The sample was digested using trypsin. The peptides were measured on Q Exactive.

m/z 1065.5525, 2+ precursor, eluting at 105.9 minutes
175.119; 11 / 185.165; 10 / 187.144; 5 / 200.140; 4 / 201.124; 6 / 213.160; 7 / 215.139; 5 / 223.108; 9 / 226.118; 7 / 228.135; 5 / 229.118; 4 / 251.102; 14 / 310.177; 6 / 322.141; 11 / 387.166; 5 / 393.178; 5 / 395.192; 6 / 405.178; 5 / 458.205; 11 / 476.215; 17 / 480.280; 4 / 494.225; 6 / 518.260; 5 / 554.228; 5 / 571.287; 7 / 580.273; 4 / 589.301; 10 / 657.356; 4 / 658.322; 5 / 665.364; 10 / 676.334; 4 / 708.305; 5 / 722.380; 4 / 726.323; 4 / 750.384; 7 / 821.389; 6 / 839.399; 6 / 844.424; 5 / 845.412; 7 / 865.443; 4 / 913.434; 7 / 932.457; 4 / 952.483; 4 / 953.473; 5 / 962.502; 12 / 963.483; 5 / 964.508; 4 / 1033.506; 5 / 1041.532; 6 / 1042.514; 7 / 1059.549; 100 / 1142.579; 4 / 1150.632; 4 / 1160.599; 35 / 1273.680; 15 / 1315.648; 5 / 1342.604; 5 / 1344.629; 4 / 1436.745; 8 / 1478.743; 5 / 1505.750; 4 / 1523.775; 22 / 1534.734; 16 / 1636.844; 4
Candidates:
1. SYAATISYLTPPAENAGLYK (prob. 99%)
PTMs: none
Intensity explained: 62%
Residues whose order the peaks leave open: S1-Y2, A13-E14, N15-A16, G17-L18, Y19-K20
Peaks accounted for: {"187.144": "int. TI-CO", "201.124": "int. IS", "215.139": "int. TI", "223.108": "a2", "251.102": "b2", "310.177": "y2", "322.141": "b3", "393.178": "b4", "395.192": "int. PPAE", "476.215": "b5-H2O", "480.280": "y4", "494.225": "b5", "580.273": "int. PPAENA", "589.301": "b6-H2O", "665.364": "y6", "676.334": "b7-H2O", "839.399": "b8-H2O", "865.443": "y8", "952.483": "b9-H2O", "962.502": "y9", "1041.532": "y10-H2O", "1042.514": "y10-NH3", "1059.549": "y10", "1142.579": "y11-H2O", "1160.599": "y11", "1273.680": "y12", "1436.745": "y13", "1523.775": "y14"}